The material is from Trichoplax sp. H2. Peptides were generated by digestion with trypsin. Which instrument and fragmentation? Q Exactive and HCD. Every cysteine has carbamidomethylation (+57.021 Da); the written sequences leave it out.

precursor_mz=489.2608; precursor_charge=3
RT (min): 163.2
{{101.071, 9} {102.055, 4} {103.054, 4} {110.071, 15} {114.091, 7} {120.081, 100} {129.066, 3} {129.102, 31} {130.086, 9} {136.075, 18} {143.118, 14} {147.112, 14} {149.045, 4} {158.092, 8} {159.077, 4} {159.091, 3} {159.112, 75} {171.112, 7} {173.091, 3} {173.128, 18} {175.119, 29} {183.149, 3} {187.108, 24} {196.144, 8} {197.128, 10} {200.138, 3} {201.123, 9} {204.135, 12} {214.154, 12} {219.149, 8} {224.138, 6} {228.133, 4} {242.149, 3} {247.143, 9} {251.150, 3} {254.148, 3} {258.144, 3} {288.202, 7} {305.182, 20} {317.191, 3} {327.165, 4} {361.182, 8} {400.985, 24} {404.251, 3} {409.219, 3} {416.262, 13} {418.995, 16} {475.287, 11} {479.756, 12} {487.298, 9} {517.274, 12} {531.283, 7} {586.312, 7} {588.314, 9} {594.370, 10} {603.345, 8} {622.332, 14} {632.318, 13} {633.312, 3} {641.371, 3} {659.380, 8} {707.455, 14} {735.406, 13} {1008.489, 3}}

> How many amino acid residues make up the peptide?
Residue count: 15.

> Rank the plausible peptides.
SVASINSGFQAVTGK
Probability correct: 99%

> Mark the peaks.
y1+ 147.112 | y2+ 204.135 | y3+ 305.182 | y4+ 404.251 | y5+ 475.287 | y6+ 603.345 | b2+ 187.108 | b3+ 258.144 | y1-H2O+ 129.102 | y1-NH3+ 130.086 | b4-H2O+ 327.165 | a2+ 159.112 | immonium Q 101.071 | immonium F 120.081

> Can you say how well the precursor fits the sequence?
The m/z should be 489.2597 in theory, so the error is +2.3 ppm.

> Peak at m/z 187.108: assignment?
The ion at m/z 187.108 is b2+, corresponding to the first 2 residues (SV), charge 1+.

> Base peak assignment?
The signal at m/z 120.081 corresponds to immonium F, namely the immonium ion of phenylalanine.